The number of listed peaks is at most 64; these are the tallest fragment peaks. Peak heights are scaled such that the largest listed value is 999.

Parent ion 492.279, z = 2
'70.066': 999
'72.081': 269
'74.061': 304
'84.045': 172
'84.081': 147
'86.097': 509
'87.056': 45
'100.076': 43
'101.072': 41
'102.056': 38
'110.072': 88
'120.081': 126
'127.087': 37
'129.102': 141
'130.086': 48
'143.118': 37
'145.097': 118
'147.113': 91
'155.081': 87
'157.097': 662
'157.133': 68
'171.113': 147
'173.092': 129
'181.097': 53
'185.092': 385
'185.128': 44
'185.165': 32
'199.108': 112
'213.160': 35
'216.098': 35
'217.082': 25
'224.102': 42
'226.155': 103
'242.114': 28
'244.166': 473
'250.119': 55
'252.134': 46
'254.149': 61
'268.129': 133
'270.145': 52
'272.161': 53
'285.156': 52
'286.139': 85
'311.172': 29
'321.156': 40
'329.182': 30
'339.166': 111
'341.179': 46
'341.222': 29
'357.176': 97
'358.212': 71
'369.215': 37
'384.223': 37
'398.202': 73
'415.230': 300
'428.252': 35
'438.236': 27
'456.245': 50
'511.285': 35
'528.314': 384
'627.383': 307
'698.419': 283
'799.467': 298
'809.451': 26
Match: SPTAVLGNPK (confidence 99%)
Modifications: none; Calculated monoisotopic mass: 982.5447 Da; Matched intensity: 89%; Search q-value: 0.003; Peptide ends: one end was not made by the enzyme
Fragment annotation:
  147.113 y1
  244.166 y2
  358.212 y3
  415.230 y4
  528.314 y5
  627.383 y6
  698.419 y7
  799.467 y8
  185.092 b2
  286.139 b3
  357.176 b4
  456.245 b5
  129.102 y1-H2O
  130.086 y1-NH3
  226.155 y2-H2O
  341.179 y3-NH3
  398.202 y4-NH3
  511.285 y5-NH3
  268.129 b3-H2O
  339.166 b4-H2O
  438.236 b5-H2O
  157.097 a2
  329.182 a4
  428.252 a5
  143.118 int AV-CO
  145.097 int TA-CO
  155.081 int TA-H2O
  171.113 int AV
  173.092 int TA
  181.097 int PT-H2O
  185.165 int VL-CO
  199.108 int PT
  213.160 int VL
  252.134 int PTA-H2O
  254.149 int TAV-H2O
  270.145 int PTA
  272.161 int TAV
  285.156 int LGN
  369.215 int PTAV
  384.223 int VLGN
  70.066 imm P
  72.081 imm V
  74.061 imm T
  84.081 imm K-NH3
  86.097 imm L/I
  87.056 imm N

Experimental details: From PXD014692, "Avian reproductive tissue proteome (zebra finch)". Source organism: Taeniopygia guttata. Conditions of this sample: run type: fraction series; extract: RIPA buffer protein extract, SDS-PAGE in-gel tryptic digest. Protein cleavage by trypsin. Fragmentation: HCD; instrument: Q Exactive.